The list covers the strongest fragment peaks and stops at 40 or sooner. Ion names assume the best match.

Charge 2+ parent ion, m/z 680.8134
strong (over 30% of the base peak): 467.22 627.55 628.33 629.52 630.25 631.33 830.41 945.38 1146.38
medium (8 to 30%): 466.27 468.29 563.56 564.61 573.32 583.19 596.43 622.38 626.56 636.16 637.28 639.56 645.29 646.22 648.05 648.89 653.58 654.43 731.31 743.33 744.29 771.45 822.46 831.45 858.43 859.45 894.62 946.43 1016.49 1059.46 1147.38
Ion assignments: 467.22 is y5; 630.25 is y6 +Y; 743.33 is y7 +L; 830.41 is y8 +S; 945.38 is y9 +D; 1059.46 is y10 +N; 1146.38 is y11 +S; 731.31 is b7; 468.29 is y5 isotope; 744.29 is y7 isotope; 831.45 is y8 isotope; 946.43 is y9 isotope; 1147.38 is y11 isotope
Match: VDSNDSLYGGDSK[+4.0251] [confident]
PTMs: a SILAC label on K13
Calculated monoisotopic mass: 1359.6092 Da
Error: +2.2 ppm
Explained intensity: 36%
Backbone bonds with an ion: 7 of 12
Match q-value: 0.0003
Protein: VPS35 endosomal protein-sorting factor-like (VPS35L, Q7Z3J2)
Protein positions: 843-855
Species: Homo sapiens
Measured neutral mass: 1359.612 Da
Order taken from the database: V1-D2, G9-K13

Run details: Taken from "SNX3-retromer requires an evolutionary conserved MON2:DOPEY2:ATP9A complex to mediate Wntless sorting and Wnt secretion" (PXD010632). In terms of species, the sample is from Homo sapiens. The sample: strain: RPE-1; material: cell lysate; extract: GFP nanotrap immunoprecipitation; silac channels: GFP (light), GFP-SNX3 (medium), GFP-SNX12 (heavy). Protease for the digest: trypsin. Tandem mass spectra were obtained on LTQ Orbitrap Velos by means of CID fragmentation. Fragment m/z values are accurate only to about 0.5.